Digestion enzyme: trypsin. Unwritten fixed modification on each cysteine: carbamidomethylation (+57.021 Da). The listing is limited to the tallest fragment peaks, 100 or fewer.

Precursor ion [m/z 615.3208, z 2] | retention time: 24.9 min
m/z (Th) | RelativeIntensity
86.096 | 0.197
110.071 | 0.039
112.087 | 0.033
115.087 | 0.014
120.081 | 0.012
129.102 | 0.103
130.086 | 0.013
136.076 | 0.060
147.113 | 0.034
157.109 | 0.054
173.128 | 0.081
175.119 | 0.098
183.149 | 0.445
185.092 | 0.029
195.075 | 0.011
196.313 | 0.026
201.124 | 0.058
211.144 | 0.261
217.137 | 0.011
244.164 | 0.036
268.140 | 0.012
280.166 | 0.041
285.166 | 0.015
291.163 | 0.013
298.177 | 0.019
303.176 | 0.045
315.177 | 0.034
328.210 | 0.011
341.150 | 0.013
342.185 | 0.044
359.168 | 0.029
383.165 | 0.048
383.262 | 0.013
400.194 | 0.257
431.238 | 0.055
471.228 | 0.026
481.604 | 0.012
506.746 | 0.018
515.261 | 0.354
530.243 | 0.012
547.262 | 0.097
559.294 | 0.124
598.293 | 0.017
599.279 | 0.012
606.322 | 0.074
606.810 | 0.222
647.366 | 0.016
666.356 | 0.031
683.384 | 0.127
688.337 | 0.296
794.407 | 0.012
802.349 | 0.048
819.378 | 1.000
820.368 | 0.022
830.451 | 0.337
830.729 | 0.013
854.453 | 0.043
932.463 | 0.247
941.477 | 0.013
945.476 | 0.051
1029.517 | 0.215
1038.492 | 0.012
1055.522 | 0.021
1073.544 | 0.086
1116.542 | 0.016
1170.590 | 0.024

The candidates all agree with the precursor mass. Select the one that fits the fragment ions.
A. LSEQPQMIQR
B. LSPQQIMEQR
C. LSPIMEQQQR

Answer: C (LSPIMEQQQR). The counts of b and y ions that match are 7 for A, 9 for B and 13 for C.

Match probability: 99%
Ion assignments:
- imm L/I, 86.096
- imm R-NH3, 112.087
- y1-H2O, 157.109
- a2, 173.128
- y1, 175.119
- int. PI-CO, 183.149
- int. SP, 185.092
- b2, 201.124
- int. PI, 211.144
- b3-H2O, 280.166
- y2-H2O, 285.166
- b3, 298.177
- y2, 303.176
- int. PIM, 342.185
- y3, 431.238
- int. PIME, 471.228
- y8-NH3 2+, 506.746
- y8 2+, 515.261
- y4, 559.294
- precursor-NH3 2+, 606.810
- y5, 688.337
- y6-NH3, 802.349
- y6, 819.378
- y7, 932.463
- y8, 1029.517
- b9-NH3, 1038.492
- b9, 1055.522
- y9, 1116.542